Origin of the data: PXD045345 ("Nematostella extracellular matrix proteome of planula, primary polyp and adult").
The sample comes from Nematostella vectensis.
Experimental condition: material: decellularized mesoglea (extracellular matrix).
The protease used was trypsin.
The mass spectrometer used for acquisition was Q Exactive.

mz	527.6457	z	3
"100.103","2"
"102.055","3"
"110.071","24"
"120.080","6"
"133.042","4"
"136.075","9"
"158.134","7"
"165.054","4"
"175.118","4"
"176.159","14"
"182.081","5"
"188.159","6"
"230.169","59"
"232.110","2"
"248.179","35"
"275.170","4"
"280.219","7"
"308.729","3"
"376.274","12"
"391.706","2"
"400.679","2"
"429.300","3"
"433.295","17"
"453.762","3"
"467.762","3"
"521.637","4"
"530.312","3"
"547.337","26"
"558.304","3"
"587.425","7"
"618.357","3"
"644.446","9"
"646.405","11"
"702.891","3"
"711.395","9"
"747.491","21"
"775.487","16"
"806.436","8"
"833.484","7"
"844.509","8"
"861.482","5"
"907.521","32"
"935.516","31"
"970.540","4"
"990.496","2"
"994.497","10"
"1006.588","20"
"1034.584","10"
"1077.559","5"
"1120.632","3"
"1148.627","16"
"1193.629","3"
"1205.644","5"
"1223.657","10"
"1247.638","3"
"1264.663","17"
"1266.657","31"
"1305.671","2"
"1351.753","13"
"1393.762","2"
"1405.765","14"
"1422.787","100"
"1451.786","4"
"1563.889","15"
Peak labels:
- immonium C(cam), 133.04
- cleaved tag, 230.17
- y1, 376.27
- y2, 433.30
- parent-H2O³⁺, 521.64
- y3-NH3, 530.31
- y3, 547.34
- b1, 587.43
- b2, 644.45
- y4, 646.41
- a3, 747.49
- b3, 775.49
- y5, 806.44
- a4, 907.52
- b4, 935.52
- y7, 994.50
- a5, 1006.59
- b5, 1034.58
- a6, 1120.63
- b6, 1148.63
- b7, 1205.64
Putative IDs: {"[+229.1629]-K[+229.1629]GMC[+57.0215]VNGK[+229.1629]": "99%"}
Mods: a TMT 6/10/11-plex tag on the N-terminus, a TMT 6/10/11-plex tag on K1, carbamidomethylation on C4 and a TMT 6/10/11-plex tag on K8 | Chemical formula: C59[13C]12H124N15[15N]3O17S2 | Monoisotopic mass: 1579.9147 Da | Precursor mass error: +0.4 ppm | Share of listed intensity explained: 44% | Backbone bonds with an ion: 7 of 7 | Protein's organism: Nematostella vectensis